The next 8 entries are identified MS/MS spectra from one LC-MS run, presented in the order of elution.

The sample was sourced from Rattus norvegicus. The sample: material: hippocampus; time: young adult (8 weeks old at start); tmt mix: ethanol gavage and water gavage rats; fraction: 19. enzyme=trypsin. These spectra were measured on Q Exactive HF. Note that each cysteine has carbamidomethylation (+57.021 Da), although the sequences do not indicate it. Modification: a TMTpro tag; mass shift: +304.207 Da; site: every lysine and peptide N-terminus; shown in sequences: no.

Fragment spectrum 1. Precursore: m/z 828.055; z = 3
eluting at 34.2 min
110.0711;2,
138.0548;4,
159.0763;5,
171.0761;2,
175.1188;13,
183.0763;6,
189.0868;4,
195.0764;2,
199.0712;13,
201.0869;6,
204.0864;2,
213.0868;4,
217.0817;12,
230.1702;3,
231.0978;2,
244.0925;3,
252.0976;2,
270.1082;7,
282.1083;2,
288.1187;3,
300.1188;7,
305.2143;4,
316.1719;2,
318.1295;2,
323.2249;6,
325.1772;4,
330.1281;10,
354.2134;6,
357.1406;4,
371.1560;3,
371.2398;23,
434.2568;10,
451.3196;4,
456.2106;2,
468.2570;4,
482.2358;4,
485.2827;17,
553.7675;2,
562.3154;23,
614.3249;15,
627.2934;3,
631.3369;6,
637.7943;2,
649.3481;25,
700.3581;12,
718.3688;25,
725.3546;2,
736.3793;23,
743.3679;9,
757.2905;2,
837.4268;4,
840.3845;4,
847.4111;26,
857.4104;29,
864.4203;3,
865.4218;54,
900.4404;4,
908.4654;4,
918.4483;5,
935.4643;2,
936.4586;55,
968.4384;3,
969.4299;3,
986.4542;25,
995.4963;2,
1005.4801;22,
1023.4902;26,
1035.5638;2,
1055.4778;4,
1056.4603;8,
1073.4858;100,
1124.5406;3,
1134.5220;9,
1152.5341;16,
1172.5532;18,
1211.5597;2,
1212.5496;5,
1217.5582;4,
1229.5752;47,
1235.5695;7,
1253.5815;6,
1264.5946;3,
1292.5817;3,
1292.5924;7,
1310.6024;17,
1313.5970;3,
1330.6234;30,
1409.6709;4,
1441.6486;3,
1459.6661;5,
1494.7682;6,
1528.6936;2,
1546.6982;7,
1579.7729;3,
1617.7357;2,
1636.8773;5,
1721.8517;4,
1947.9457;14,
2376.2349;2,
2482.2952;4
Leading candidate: EQSSEASETGVSENEENPVR
How sure: secure
Calculated monoisotopic mass: 2481.1428 Da | Stretches of unproven order: P18-V19
Peak assignments: 159.08 is int. AS | 175.12 is y1 | 183.08 is int. EA-H2O | 189.09 is int. SE-CO | 199.07 is int. SE-H2O | 201.09 is int. EA | 213.09 is int. ET-H2O | 217.08 is int. SE | 231.10 is int. ET | 244.09 is int. EN | 270.11 is int. SEA-H2O | 288.12 is int. SEA | 300.12 is int. SET-H2O | 305.21 is tag ion | 318.13 is int. SET | 354.21 is y3-NH3 | 371.24 is y3 | 434.26 is b1 | 468.26 is y4-NH3 | 485.28 is y4 | 562.32 is b2 | 614.32 is y5 | 631.34 is b3-H2O | 649.35 is b3 | 718.37 is b4-H2O | 725.35 is y6-H2O | 736.38 is b4 | 743.37 is y6 | 837.43 is a5 | 840.38 is y7-NH3 | 847.41 is b5-H2O | 857.41 is y7 | 865.42 is b5 | 908.47 is a6 | 918.45 is b6-H2O | 936.46 is b6 | 968.44 is y8-H2O | 969.43 is y8-NH3 | 986.45 is y8 | 995.50 is a7 | 1005.48 is b7-H2O | 1023.49 is b7 | 1055.48 is y9-H2O | 1056.46 is y9-NH3 | 1073.49 is y9 | 1124.54 is a8 | 1134.52 is b8-H2O | 1152.53 is b8 | 1172.55 is y10 | 1211.56 is y11-H2O | 1212.55 is y11-NH3 | 1229.58 is y11 | 1235.57 is b9-H2O | 1253.58 is b9 | 1292.59 is b10-H2O | 1310.60 is b10 | 1313.60 is y12-NH3 | 1330.62 is y12 | 1409.67 is b11 | 1441.65 is y13-H2O | 1459.67 is y13 | 1528.69 is y14-H2O | 1546.70 is y14 | 1617.74 is y15

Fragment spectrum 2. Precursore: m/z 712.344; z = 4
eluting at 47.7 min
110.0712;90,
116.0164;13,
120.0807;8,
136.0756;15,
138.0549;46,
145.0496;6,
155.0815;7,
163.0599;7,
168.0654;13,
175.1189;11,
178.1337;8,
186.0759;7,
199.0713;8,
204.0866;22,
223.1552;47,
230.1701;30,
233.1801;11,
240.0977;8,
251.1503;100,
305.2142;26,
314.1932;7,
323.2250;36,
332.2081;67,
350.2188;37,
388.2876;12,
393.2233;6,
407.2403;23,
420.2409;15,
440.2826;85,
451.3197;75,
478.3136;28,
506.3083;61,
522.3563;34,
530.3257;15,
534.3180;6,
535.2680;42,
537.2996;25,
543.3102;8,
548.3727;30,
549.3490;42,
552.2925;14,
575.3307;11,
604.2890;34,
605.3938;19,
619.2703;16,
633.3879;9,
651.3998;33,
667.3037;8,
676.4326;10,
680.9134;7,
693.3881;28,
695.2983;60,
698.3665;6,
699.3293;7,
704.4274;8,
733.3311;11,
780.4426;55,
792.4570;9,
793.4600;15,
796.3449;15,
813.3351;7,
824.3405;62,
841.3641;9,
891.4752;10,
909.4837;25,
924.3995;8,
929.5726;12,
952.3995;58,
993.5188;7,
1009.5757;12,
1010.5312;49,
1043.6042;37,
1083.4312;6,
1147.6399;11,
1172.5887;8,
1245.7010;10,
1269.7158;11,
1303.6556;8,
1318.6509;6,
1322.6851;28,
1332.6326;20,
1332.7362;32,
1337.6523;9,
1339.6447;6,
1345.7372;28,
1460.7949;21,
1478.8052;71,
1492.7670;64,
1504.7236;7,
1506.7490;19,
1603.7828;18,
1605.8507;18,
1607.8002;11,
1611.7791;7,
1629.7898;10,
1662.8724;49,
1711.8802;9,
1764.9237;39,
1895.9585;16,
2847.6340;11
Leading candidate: DDCEQMTGLCSCRPGVAGPK
How sure: secure
Calculated monoisotopic mass: 2845.3476 Da | Stretches of unproven order: C12-R13, P14-V16
Peak assignments: 305.21 is tag ion | 420.24 is b1 | 451.32 is y1 | 535.27 is b2 | 548.37 is y2 | 605.39 is y3 | 667.30 is a3 | 676.43 is y4 | 695.30 is b3 | 796.34 is a4 | 824.34 is b4 | 924.40 is a5 | 929.57 is y7 | 952.40 is b5 | 1083.43 is b6 | 1245.70 is y9 | 1332.74 is y10 | 1492.77 is y11 | 1605.85 is y12 | 1662.87 is y13

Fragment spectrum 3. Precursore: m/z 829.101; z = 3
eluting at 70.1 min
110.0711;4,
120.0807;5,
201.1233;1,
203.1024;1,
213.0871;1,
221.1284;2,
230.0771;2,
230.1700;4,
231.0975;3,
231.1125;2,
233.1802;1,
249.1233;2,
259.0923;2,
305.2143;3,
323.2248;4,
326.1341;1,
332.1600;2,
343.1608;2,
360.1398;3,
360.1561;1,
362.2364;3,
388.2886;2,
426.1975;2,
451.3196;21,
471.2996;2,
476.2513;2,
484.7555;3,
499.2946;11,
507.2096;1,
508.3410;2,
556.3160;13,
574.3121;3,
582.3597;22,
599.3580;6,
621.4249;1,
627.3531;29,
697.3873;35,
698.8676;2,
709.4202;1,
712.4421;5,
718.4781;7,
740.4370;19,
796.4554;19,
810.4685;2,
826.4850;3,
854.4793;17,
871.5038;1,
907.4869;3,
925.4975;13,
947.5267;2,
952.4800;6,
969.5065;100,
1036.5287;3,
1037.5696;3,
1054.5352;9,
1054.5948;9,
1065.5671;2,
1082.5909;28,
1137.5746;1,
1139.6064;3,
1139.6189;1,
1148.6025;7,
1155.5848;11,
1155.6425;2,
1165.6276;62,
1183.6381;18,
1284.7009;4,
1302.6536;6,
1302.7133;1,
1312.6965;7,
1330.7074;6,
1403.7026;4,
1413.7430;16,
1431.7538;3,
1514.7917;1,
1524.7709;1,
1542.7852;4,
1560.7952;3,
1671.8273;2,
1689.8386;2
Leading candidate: GHGALNDLTFTEEVDMK
How sure: secure
Calculated monoisotopic mass: 2484.2816 Da | Stretches of unproven order: none
Peak assignments: 110.07 is immonium H | 120.08 is immonium F | 203.10 is int. TE-CO | 213.09 is int. TE-H2O | 221.13 is int. TF-CO | 230.08 is int. ND | 231.10 is int. TE | 231.11 is int. TF-H2O | 249.12 is int. TF | 259.09 is int. EE | 305.21 is tag ion | 343.16 is int. LND | 360.14 is int. TEE | 362.24 is b1 | 451.32 is y1 | 471.30 is a2 | 476.25 is b7-H2O++ | 499.29 is b2 | 507.21 is int. FTEE | 556.32 is b3 | 582.36 is y2 | 599.36 is a4 | 627.35 is b4 | 697.39 is y3 | 712.44 is a5 | 740.44 is b5 | 796.46 is y4 | 826.49 is a6 | 854.48 is b6 | 907.49 is y5-H2O | 925.50 is y5 | 969.51 is b7 | 1036.53 is y6-H2O | 1054.54 is y6 | 1054.59 is a8 | 1065.57 is b8-NH3 | 1082.59 is b8 | 1137.57 is y7-H2O | 1155.58 is y7 | 1155.64 is a9 | 1165.63 is b9-H2O | 1183.64 is b9 | 1302.65 is y8 | 1302.71 is a10 | 1312.70 is b10-H2O | 1330.71 is b10 | 1403.70 is y9 | 1413.74 is b11-H2O | 1431.75 is b11 | 1542.79 is b12-H2O | 1560.80 is b12 | 1671.83 is b13-H2O | 1689.84 is b13

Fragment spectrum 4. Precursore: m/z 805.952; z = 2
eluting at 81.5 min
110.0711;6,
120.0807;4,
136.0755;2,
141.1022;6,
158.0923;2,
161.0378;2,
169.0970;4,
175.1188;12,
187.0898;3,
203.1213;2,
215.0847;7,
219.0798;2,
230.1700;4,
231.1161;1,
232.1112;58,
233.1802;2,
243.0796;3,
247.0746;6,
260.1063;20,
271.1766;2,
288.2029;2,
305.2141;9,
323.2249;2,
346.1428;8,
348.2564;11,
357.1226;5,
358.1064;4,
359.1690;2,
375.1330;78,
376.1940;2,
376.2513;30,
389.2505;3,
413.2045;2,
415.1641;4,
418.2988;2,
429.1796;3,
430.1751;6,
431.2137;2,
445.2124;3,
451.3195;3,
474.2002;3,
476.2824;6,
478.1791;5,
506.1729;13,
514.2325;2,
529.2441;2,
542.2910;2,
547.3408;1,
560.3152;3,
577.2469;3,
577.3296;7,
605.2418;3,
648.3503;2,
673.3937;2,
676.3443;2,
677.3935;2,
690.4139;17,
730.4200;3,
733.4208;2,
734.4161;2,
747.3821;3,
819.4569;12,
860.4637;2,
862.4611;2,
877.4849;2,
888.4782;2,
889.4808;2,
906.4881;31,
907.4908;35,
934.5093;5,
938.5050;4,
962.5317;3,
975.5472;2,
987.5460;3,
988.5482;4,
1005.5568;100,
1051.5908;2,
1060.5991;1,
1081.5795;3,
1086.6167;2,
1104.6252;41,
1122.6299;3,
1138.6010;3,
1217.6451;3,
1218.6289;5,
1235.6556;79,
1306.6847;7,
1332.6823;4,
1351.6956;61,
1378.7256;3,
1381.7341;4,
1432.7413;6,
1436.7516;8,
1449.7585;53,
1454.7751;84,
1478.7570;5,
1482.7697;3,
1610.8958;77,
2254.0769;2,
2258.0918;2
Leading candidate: APGFGFGIAISGGR
How sure: secure
Calculated monoisotopic mass: 1609.8901 Da | Stretches of unproven order: S11-G13
Peak assignments: 120.08 is immonium F | 158.09 is y1-NH3 | 175.12 is y1 | 305.21 is tag ion | 348.26 is a1 | 359.17 is y4-NH3 | 376.19 is y4 | 376.25 is b1 | 560.32 is y6 | 673.39 is y7 | 677.39 is b4 | 730.42 is y8 | 734.42 is b5 | 860.46 is y9-NH3 | 877.48 is y9 | 934.51 is y10 | 938.51 is b7 | 1051.59 is b8 | 1081.58 is y11 | 1104.63 is b9-H2O | 1122.63 is b9 | 1138.60 is y12 | 1217.65 is y13-H2O | 1218.63 is y13-NH3 | 1235.66 is y13 | 1610.90 is p

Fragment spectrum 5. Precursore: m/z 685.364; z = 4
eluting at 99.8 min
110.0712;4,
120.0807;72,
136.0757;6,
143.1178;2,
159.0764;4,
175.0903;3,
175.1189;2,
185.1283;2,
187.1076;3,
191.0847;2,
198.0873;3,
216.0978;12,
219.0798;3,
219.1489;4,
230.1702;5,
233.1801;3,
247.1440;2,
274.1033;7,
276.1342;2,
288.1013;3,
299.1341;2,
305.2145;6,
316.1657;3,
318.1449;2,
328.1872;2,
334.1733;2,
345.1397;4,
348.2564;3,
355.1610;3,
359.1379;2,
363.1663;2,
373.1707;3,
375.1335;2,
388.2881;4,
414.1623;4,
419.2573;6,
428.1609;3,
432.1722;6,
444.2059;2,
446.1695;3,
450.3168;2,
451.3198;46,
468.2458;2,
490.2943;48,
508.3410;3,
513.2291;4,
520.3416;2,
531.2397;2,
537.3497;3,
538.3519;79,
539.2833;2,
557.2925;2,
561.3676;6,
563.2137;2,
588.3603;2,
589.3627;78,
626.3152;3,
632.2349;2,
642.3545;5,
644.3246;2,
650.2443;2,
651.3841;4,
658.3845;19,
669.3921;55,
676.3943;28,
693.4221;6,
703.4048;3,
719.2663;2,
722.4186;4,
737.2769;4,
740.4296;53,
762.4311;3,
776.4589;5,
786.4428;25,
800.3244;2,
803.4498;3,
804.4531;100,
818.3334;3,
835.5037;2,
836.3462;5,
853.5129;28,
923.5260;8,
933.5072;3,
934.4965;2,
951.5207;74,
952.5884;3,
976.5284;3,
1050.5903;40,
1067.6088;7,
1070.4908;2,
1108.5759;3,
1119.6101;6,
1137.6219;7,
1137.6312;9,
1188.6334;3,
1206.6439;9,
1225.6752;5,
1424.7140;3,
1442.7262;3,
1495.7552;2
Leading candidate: NAVSQFVSSMSASADVLAMSK
How sure: secure
Calculated monoisotopic mass: 2737.4276 Da | Stretches of unproven order: S9-S11, S13-A14
Peak assignments: 120.08 is immonium F | 159.08 is int. SA | 185.13 is int. LA | 187.11 is int. VS | 191.08 is int. SM-CO | 198.09 is int. SQ-H2O | 216.10 is int. SQ | 219.08 is int. SM | 219.15 is int. FV-CO | 247.14 is int. FV | 274.10 is int. SAD | 276.13 is int. QF | 305.21 is tag ion | 316.17 is int. FVS-H2O | 328.19 is int. DVL | 334.17 is int. FVS | 345.14 is int. ASAD | 363.17 is int. SQF | 373.17 is int. SADV | 419.26 is b1 | 451.32 is y1 | 490.29 is b2 | 520.34 is y2-H2O | 538.35 is y2 | 561.37 is a3 | 589.36 is b3 | 651.38 is y3-H2O | 658.38 is b4-H2O | 669.39 is y3 | 676.39 is b4 | 722.42 is y4-H2O | 740.43 is y4 | 776.46 is a5 | 786.44 is b5-H2O | 804.45 is b5 | 835.50 is y5-H2O | 853.51 is y5 | 923.53 is a6 | 933.51 is b6-H2O | 934.50 is b6-NH3 | 951.52 is b6 | 952.59 is y6 | 1050.59 is b7 | 1067.61 is y7 | 1119.61 is b8-H2O | 1137.62 is b8 | 1206.64 is b9-H2O | 1225.68 is y9 | 1424.71 is b11-H2O | 1442.73 is b11 | 1495.76 is b12-H2O

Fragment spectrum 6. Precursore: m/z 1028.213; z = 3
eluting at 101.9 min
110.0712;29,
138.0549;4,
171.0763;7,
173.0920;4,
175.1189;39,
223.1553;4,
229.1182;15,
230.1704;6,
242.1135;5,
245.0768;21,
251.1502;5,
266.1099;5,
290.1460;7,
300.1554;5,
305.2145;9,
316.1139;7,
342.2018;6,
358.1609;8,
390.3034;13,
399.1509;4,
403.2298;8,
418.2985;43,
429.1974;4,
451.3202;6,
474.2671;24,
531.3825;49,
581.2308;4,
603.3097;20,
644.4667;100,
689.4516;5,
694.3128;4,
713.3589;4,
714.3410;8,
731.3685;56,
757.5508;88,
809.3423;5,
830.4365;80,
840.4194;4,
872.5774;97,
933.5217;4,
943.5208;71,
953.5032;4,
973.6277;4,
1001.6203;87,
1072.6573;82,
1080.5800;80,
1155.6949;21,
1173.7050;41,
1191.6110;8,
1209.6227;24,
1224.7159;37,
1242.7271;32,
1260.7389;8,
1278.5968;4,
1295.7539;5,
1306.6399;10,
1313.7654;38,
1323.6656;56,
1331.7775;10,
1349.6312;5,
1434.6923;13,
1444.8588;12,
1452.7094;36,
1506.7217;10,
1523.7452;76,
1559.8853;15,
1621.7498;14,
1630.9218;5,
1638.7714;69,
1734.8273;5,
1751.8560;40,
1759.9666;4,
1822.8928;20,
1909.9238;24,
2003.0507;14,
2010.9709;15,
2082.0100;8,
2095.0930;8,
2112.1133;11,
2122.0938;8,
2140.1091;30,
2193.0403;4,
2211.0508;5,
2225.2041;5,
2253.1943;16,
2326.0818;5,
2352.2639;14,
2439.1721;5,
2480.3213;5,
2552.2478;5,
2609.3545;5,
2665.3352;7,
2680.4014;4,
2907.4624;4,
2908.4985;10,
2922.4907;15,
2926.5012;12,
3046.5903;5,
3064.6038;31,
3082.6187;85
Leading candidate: ILLLDEATSALDAENEHLVQEALDR
How sure: secure
Calculated monoisotopic mass: 3081.6155 Da | Stretches of unproven order: none
Peak assignments: 110.07 is immonium H | 173.09 is int. AT | 175.12 is y1 | 223.16 is int. HL-CO | 229.12 is int. LD | 245.08 is int. DE | 251.15 is int. HL | 290.15 is y2 | 300.16 is int. ALD | 305.21 is tag ion | 316.11 is int. DEA | 342.20 is int. LLD | 358.16 is int. LDE | 390.30 is a1 | 403.23 is y3 | 418.30 is b1 | 429.20 is int. LDEA | 474.27 is y4 | 531.38 is b2 | 603.31 is y5 | 644.47 is b3 | 713.36 is y6-H2O | 714.34 is y6-NH3 | 731.37 is y6 | 757.55 is b4 | 830.44 is y7 | 872.58 is b5 | 943.52 is y8 | 973.63 is a6 | 1001.62 is b6 | 1072.66 is b7 | 1080.58 is y9 | 1155.69 is b8-H2O | 1173.71 is b8 | 1191.61 is y10-H2O | 1209.62 is y10 | 1242.73 is b9-H2O | 1260.74 is b9 | 1306.64 is y11-NH3 | 1313.77 is b10-H2O | 1323.67 is y11 | 1331.78 is b10 | 1434.69 is y12-H2O | 1444.86 is b11 | 1452.71 is y12 | 1506.72 is y13-NH3 | 1523.75 is y13 | 1559.89 is b12 | 1621.75 is y14-NH3 | 1630.92 is b13 | 1638.77 is y14 | 1734.83 is y15-NH3 | 1751.86 is y15 | 1759.97 is b14 | 1822.89 is y16 | 1909.92 is y17 | 2003.05 is b16 | 2010.97 is y18 | 2082.01 is y19 | 2112.11 is a17 | 2122.09 is b17-H2O | 2140.11 is b17 | 2193.04 is y20-H2O | 2211.05 is y20 | 2225.20 is a18 | 2253.19 is b18 | 2326.08 is y21 | 2352.26 is b19 | 2439.17 is y22 | 2480.32 is b20 | 2552.25 is y23 | 2609.35 is b21 | 2665.34 is y24 | 2680.40 is b22 | 2908.50 is b24 | 3082.62 is p

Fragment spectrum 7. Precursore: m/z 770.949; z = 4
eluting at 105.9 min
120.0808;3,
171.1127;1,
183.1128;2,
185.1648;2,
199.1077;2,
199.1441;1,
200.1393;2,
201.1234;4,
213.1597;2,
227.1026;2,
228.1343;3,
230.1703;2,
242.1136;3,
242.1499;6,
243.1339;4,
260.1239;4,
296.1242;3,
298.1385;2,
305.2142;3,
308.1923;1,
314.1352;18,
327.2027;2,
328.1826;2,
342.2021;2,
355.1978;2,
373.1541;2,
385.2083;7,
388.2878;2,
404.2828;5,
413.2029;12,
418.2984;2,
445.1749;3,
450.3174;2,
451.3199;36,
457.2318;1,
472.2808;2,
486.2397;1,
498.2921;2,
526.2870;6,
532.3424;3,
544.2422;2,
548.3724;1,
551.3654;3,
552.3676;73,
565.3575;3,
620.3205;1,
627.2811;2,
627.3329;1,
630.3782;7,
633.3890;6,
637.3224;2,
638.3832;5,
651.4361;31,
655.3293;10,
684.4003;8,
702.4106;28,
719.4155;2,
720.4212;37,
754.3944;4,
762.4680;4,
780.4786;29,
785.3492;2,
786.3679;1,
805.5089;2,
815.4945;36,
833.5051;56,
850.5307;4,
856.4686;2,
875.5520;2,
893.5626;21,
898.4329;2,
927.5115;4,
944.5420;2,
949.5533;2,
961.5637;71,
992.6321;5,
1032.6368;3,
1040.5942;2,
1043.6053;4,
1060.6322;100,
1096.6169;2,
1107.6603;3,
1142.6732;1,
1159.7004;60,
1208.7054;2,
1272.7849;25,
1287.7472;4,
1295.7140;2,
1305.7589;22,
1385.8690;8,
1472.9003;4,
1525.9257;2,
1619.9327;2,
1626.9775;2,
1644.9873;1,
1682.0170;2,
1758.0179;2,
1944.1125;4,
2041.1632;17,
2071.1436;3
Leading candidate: LNTSIQVVLLSATMPTDVLEVTK
How sure: secure
Calculated monoisotopic mass: 3079.7700 Da | Stretches of unproven order: A12-T13
Peak assignments: 171.11 is int. PT-CO | 183.11 is int. SI-H2O | 185.16 is int. VL-CO | 199.11 is int. PT | 199.14 is int. VV | 200.14 is int. QV-CO | 201.12 is int. SI | 213.16 is int. VL | 228.13 is int. QV | 242.11 is int. SAT-H2O | 242.15 is int. IQ | 243.13 is int. LE | 260.12 is int. SAT | 296.12 is int. PTD-H2O | 305.21 is tag ion | 314.14 is int. PTD | 327.20 is int. QVV | 342.20 is int. VLE | 413.20 is int. PTDV | 418.30 is b1 | 445.17 is int. MPTD | 451.32 is y1 | 457.23 is int. DVLE | 526.29 is int. PTDVL | 532.34 is b2 | 552.37 is y2 | 633.39 is b3 | 651.44 is y3 | 655.33 is int. PTDVLE | 702.41 is b4-H2O | 720.42 is b4 | 762.47 is y4-H2O | 780.48 is y4 | 805.51 is a5 | 815.49 is b5-H2O | 833.51 is b5 | 875.55 is y5-H2O | 893.56 is y5 | 944.54 is b6-NH3 | 961.56 is b6 | 992.63 is y6 | 1032.64 is a7 | 1043.61 is b7-NH3 | 1060.63 is b7 | 1107.66 is y7 | 1142.67 is b8-NH3 | 1159.70 is b8 | 1208.71 is y8 | 1272.78 is b9 | 1287.75 is y9-H2O | 1305.76 is y9 | 1385.87 is b10 | 1472.90 is b11 | 1525.93 is b12-H2O | 1626.98 is b13-H2O | 1644.99 is b13 | 1758.02 is b14-H2O | 2071.14 is b17-H2O

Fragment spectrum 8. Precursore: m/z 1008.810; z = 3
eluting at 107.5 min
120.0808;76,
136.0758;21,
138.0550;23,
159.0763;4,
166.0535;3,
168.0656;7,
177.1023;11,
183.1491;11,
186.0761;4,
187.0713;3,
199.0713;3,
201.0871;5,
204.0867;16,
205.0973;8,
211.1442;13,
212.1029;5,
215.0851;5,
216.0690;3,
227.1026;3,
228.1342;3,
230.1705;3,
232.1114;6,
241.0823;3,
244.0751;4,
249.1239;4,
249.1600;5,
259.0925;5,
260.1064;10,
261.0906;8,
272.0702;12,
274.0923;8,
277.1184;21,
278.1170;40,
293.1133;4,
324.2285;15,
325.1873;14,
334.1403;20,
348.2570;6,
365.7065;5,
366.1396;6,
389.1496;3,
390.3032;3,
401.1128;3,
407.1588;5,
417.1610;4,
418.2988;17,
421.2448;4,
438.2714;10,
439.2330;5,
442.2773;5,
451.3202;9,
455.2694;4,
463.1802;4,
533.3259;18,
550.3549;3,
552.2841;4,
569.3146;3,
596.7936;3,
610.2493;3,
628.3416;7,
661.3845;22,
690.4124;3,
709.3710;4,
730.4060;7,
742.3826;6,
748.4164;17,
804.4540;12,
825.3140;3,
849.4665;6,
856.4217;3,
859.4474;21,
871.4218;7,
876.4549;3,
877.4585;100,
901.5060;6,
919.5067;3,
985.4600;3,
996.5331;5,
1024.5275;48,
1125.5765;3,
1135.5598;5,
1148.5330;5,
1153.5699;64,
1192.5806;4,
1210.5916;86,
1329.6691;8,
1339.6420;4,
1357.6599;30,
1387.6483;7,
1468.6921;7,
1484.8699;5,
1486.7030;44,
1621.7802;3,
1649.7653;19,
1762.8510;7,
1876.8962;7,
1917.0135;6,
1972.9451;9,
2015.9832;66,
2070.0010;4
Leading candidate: IDQSEFEGFEYINPLLMSAEECV
How sure: secure
Calculated monoisotopic mass: 3023.4105 Da | Stretches of unproven order: P14-L16, M17-E20, C22-V23
Peak assignments: 120.08 is immonium F | 136.08 is immonium Y | 159.08 is int. SA | 177.10 is int. GF-CO | 183.15 is int. PL-CO | 187.07 is int. EG | 201.09 is int. AE | 205.10 is int. GF | 211.14 is int. PL | 212.10 is int. NP | 228.13 is int. IN | 241.08 is int. EE-H2O | 249.12 is int. EF-CO | 259.09 is int. EE | 260.11 is y2-H2O | 277.12 is int. EF | 278.12 is y2 | 293.11 is int. EY | 324.23 is int. PLL | 325.19 is int. INP | 334.14 is int. FEG | 389.15 is y3-H2O | 390.30 is a1 | 407.16 is y3 | 417.16 is int. SAEE | 418.30 is b1 | 438.27 is int. INPL | 455.27 is int. PLLM | 463.18 is int. EFEG | 533.33 is b2 | 661.38 is b3 | 730.41 is b4-H2O | 748.42 is b4 | 825.31 is y7 | 849.47 is a5 | 859.45 is b5-H2O | 877.46 is b5 | 996.53 is a6 | 1024.53 is b6 | 1125.58 is a7 | 1135.56 is b7-H2O | 1148.53 is y10 | 1153.57 is b7 | 1192.58 is b8-H2O | 1210.59 is b8 | 1329.67 is a9 | 1339.64 is b9-H2O | 1357.66 is b9 | 1468.69 is b10-H2O | 1486.70 is b10 | 1621.78 is a11 | 1649.77 is b11 | 1762.85 is b12 | 1876.90 is b13 | 2070.00 is b15-NH3